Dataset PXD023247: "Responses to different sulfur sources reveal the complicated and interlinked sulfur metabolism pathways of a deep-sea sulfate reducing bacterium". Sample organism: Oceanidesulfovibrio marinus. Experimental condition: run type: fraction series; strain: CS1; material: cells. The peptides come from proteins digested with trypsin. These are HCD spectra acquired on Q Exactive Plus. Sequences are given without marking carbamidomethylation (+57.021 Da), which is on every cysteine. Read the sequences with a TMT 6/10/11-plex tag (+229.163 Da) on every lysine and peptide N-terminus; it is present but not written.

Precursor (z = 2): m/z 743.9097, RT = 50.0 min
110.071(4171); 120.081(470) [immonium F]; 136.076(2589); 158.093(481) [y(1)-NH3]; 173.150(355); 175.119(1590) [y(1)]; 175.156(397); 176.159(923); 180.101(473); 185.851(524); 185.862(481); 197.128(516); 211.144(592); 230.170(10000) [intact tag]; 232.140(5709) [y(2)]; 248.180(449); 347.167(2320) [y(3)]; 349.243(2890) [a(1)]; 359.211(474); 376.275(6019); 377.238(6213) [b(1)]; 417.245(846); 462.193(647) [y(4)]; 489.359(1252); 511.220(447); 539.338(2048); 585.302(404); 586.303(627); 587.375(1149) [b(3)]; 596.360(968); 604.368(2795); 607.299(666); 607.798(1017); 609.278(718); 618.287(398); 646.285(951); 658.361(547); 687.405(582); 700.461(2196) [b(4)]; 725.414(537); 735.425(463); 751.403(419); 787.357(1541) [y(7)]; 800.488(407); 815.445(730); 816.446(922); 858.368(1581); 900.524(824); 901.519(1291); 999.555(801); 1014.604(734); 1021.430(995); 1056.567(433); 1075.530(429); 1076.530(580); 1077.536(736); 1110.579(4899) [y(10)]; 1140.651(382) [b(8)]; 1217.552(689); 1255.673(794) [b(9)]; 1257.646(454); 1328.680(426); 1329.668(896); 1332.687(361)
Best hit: FPLLPVEDDGR
Match probability: 99%
Chemical formula: C65[13C]4H108N15[15N]O20; Theoretical neutral mass: 1485.8030 Da; Precursor mass error: +1.2 ppm; Bonds covered: 7 of 10; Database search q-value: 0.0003; Protein: DUF1722 domain-containing protein (DQK91_11510, A0A6P1ZGQ4); Protein positions: 151-161; Order taken from the database: P2-L3, P5-E7